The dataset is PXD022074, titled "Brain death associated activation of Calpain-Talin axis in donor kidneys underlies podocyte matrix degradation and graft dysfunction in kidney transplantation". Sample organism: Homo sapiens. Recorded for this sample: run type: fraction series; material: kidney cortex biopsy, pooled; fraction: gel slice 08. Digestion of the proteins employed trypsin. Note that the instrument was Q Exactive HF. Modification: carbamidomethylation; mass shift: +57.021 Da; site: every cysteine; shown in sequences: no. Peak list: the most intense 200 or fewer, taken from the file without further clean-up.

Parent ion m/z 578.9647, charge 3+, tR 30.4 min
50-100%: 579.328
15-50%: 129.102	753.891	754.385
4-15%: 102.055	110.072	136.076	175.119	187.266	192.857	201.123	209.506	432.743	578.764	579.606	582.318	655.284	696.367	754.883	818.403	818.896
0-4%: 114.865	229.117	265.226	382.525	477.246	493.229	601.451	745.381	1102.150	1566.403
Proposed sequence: VEDVEALDRKGYNAR (99%)
Elemental formula: C73H119N23O26; Monoisotopic mass: 1733.8697 Da; Protein match: Glycogen phosphorylase, brain form (PYGB, P11216); Protein's organism: Homo sapiens; Precursor neutral mass: 1733.872 Da
Matched peaks:
102.055	immonium E
136.076	immonium Y
175.119	y1
201.123	a2
229.117	b2
432.743	y7²⁺
582.318	y10²⁺
696.367	y12²⁺
745.381	b13²⁺
753.891	y13²⁺
818.403	y14²⁺